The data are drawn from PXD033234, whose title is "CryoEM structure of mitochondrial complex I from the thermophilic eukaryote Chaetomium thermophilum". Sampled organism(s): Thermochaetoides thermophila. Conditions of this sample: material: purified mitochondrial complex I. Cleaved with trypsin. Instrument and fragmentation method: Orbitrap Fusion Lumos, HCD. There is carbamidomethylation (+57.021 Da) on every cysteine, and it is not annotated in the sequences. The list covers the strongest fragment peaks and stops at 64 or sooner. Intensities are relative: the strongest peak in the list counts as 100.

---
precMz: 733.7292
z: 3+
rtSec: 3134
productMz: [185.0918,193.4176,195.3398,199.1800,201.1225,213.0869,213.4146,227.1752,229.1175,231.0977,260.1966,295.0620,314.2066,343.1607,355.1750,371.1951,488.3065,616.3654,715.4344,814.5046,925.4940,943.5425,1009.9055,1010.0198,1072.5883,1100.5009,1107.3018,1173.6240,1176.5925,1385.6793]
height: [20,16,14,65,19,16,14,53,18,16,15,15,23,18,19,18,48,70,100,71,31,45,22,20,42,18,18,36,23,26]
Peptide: LLSPDLGGTATTEEVVQDILK, 99%
Elemental formula: C96H163N23O35 | Calculated mass: 2198.1682 Da | Mass error: -1.1 ppm | Matched intensity: 79% | Organism: Chaetomium thermophilum | Order taken from the database: P4-A10, D18-I19, L20-K21
Fragment assignments:
185.0918: internal-SP
199.1800: a2
201.1225: internal-LS
213.0869: internal-PD
227.1752: b2
229.1175: internal-DL
231.0977: internal-TE
260.1966: y2
314.2066: b3
343.1607: internal-VQD
488.3065: y4
616.3654: y5
715.4344: y6
814.5046: y7
925.4940: b10
943.5425: y8
1072.5883: y9
1173.6240: y10
1385.6793: b14